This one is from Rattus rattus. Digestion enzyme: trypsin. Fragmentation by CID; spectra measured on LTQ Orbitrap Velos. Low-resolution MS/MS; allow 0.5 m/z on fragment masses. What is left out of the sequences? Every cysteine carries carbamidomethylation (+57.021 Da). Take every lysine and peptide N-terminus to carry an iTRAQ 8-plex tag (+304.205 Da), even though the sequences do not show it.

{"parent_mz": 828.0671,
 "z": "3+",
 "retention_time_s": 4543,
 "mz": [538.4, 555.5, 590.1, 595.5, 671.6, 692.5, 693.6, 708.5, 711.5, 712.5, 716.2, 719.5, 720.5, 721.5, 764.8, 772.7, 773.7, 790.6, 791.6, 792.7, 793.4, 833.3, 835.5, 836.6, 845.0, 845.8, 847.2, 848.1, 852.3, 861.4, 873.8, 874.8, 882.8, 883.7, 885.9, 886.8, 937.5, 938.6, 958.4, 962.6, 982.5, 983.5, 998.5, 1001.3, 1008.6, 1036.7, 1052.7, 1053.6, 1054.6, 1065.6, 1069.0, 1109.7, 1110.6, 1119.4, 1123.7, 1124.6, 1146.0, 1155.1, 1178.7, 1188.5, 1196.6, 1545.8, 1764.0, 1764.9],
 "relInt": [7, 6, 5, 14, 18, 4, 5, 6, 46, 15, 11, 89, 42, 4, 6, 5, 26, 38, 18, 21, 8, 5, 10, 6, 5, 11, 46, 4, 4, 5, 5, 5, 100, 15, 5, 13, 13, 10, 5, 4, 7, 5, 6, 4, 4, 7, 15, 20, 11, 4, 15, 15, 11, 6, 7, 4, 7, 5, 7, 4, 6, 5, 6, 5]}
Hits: {"ENYPPGFSYADFAPQFTAR": "confident, 99%"}
Monoisotopic mass: 2481.1908 Da | Precursor mass error: -4.6 ppm | Matched intensity: 70% | Bond coverage: 11 of 18 | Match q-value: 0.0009
Peak annotations: 882.8 b13++; 719.5 y6; 847.2 b12++; 711.5 b3; 720.5 y6 isotope; 790.6 y7; 773.7 b11++; 671.6 b9-H2O++; 791.6 y7 isotope; 1052.7 y9; 1109.7 b7; 1069.0 b16++; 712.5 b3 isotope; 937.5 y8; 886.8 y16++; 716.2 b10++; 1110.6 b7 isotope; 938.6 y8 isotope; 1178.7 b8-H2O; 1123.7 y10; 1119.4 b17++; 1196.6 b8; 1764.0 b13; 1764.9 b13 isotope; 1545.8 b11; 962.6 b6; 1124.6 y10 isotope